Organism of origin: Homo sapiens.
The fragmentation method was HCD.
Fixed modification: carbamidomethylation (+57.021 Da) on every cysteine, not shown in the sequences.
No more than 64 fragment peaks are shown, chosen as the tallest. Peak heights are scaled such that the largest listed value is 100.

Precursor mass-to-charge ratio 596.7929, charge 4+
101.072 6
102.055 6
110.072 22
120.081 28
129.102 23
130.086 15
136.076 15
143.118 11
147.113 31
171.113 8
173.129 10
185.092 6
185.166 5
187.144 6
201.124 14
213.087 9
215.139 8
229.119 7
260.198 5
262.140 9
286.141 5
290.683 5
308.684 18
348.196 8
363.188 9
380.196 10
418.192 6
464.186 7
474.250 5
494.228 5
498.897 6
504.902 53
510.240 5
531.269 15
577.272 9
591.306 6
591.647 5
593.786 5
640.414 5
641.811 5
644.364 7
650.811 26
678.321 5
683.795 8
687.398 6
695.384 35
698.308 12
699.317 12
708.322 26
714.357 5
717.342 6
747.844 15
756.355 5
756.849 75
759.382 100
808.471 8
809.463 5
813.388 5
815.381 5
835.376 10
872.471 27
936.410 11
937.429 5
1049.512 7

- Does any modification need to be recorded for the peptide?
  The answer is yes: oxidation on M4.

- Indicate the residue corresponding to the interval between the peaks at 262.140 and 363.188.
  Taking the difference yields 101.048, in agreement with threonine (T), residue mass 101.048.

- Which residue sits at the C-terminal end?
  K, lysine.

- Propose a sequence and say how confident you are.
  1. GRIM[Oxidation]GLDLPDGGHLTHGFMTDK: secure

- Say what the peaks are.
  imm H 110.072, imm F 120.081, y_1-H2O 129.102, y_1-NH3 130.086, GL-CO internal 143.118, y_1 147.113, GL internal 171.113, PD-CO internal 185.092, LT-CO internal 187.144, PD internal 213.087, LT internal 215.139, b_4-NH3²⁺ 229.119, y_2 262.140, GLD internal 286.141, y_3 363.188, b_7²⁺ 380.196, y_7²⁺ 418.192, PDGGH internal 464.186, b_4 474.250, y_4 494.228, y_14³⁺ 504.902, b_5 531.269, PDGGHL internal 577.272, y_10²⁺ 593.786, y_12-H2O²⁺ 641.811, b_6 644.364, y_12²⁺ 650.811, b_7-CH4SO 695.384, y_13-H2O²⁺ 699.317, y_13²⁺ 708.322, y_14-H2O²⁺ 747.844, y_14²⁺ 756.849, b_7 759.382, b_8-CH4SO 808.471, y_15²⁺ 813.388, y_7 835.376, b_8 872.471, y_9 1049.512